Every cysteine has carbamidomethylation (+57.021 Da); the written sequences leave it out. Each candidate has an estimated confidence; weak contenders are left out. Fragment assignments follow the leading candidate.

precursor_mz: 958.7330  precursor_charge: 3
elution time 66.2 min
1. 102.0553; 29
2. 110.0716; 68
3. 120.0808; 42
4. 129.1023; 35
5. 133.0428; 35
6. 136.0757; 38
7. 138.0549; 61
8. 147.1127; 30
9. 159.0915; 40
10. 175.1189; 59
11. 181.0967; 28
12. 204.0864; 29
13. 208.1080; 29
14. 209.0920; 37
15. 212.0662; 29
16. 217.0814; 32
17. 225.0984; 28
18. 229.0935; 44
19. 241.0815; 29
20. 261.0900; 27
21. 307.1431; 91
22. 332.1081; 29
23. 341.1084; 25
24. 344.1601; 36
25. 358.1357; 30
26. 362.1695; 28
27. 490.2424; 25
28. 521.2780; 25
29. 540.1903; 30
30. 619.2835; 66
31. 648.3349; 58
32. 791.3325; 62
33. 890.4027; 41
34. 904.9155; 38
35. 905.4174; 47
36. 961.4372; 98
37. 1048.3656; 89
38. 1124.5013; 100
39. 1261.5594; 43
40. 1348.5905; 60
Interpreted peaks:
ion	m/z
y1 +R	175.1189
y3 +WE	490.2424
y4 +E	619.2835
y6 +GD	791.3325
y7 +V	890.4027
y8 +A	961.4372
y9 +Y	1124.5013
y10 +H	1261.5594
y11 +S	1348.5905
y15++	904.9155
b2-H2O	208.1080
b2-NH3	209.0920
b5-NH3	540.1903
b9-H2O	1048.3656
internal-TD	217.0814
internal-SH	225.0984
internal-TDD	332.1081
internal-PYT-H2O	344.1601
internal-PYT	362.1695
imm. E	102.0553
imm. H	110.0716
imm. F	120.0808
imm. C(cam)	133.0428
imm. Y	136.0757
imm. W	159.0915
y15++ isotope	905.4174
Peptide matches:
  QPTDDSCFDPYTVSHYAVGDEWER (strong, 90%)
Modifications: only the fixed ones
Monoisotopic mass: 2873.1875 Da
Precursor mass error: -3.6 ppm
Share of listed intensity explained: 69%
Taxon: Homo sapiens
Precursor neutral mass: 2873.177 Da

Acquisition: Organism of origin: Homo sapiens. Fragmentation was carried out by HCD.